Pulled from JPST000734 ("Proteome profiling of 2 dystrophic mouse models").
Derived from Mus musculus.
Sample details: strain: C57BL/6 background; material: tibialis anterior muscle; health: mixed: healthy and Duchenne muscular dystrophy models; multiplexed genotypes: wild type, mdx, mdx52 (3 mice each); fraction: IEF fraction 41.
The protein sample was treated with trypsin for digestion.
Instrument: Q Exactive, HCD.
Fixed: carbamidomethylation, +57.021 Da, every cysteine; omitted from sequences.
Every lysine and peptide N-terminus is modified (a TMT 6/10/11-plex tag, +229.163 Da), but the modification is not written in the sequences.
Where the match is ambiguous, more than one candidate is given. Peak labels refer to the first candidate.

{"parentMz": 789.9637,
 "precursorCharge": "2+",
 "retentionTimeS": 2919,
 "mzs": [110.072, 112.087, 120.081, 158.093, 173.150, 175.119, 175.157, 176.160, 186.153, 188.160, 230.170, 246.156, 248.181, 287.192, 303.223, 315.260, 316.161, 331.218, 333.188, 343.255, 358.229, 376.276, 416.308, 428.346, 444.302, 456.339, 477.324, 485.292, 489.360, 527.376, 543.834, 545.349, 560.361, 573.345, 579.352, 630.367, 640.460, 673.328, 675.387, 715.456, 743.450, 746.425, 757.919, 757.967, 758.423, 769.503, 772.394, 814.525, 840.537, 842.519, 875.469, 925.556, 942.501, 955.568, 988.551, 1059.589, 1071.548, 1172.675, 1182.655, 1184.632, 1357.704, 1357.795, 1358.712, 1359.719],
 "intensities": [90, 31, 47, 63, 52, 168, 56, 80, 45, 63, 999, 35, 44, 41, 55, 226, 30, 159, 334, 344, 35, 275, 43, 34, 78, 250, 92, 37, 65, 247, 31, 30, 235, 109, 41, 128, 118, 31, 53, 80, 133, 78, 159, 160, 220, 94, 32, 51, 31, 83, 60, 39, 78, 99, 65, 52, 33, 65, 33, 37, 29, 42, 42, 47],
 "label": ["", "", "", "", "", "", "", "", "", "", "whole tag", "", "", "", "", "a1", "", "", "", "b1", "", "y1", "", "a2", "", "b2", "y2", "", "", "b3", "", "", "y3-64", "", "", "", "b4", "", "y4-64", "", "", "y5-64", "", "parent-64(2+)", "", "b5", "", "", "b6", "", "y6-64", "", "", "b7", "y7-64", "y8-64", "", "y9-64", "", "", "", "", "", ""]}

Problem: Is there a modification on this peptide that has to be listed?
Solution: Yes. Present: oxidation on M8.

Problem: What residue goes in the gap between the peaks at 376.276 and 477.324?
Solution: The difference is 101.048, which corresponds to threonine (T), residue mass 101.048.

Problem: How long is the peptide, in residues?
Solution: Residues: 10.

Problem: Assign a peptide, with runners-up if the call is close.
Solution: ILALEADM[+15.9949]TK
Certainty: 99%

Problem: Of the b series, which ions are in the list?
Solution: b1, b2, b3, b4, b5, b6 and b7.